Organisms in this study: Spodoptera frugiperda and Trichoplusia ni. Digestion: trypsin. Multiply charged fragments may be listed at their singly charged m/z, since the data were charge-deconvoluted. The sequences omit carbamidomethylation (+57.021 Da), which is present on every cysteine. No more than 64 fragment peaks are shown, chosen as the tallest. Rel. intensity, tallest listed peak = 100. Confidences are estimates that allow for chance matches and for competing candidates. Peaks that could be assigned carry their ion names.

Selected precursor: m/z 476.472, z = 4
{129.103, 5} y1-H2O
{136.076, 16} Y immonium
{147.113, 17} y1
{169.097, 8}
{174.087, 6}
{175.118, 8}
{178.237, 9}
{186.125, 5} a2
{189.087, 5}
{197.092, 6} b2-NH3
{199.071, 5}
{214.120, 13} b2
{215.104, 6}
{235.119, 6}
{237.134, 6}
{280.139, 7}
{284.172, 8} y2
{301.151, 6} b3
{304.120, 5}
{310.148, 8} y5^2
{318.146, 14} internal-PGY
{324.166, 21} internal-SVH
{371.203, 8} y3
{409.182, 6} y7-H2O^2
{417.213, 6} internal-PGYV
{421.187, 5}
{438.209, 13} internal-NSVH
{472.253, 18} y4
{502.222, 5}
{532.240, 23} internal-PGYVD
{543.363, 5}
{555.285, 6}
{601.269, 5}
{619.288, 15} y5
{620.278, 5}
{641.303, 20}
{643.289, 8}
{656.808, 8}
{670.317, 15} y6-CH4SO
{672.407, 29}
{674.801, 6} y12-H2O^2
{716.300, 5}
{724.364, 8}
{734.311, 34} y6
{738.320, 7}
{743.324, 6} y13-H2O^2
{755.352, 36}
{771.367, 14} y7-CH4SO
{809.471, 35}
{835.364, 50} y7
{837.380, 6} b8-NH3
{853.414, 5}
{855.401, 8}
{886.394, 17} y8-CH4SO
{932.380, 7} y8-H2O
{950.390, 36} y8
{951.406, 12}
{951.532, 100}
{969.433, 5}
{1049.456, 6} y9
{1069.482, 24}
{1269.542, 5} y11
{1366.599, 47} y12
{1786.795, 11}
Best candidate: VNSVHPGYVDTDM(+15.99)TSHK
Confidence: almost certain
Elemental formula: C80H123N23O29S | Matched intensity: 52% | Bonds covered: 13 of 16 | Taxon: Trichoplusia ni | Order not fixed by the main ion series: V1-N2, V4-H5, G7-Y8